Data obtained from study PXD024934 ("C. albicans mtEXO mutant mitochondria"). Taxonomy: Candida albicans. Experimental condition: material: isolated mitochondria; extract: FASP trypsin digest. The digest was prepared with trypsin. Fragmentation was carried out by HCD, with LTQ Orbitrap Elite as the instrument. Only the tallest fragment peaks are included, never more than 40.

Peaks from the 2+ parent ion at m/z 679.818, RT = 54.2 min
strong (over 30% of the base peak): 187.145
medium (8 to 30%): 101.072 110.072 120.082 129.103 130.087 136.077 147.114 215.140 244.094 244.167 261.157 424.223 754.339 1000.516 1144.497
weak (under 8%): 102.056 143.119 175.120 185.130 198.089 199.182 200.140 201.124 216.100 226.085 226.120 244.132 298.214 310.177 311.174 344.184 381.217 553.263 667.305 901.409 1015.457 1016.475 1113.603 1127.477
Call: TLENFSNEYNK (0.99)
PTMs: none; Monoisotopic mass: 1357.6150 Da
Assigned peaks:
y1 147.114
y2 261.157
y3 424.223
y4 553.263
y5 667.305
y6 754.339
y7 901.409
y8 1015.457
y9 1144.497
b2 215.140
b3 344.184
y1-H2O 129.103
y1-NH3 130.087
y2-NH3 244.132
y9-NH3 1127.477
a2 187.145
int EN-CO 216.100
int EN-H2O 226.085
int EN 244.094
imm(E) 102.056
imm(F) 120.082
imm(Y) 136.077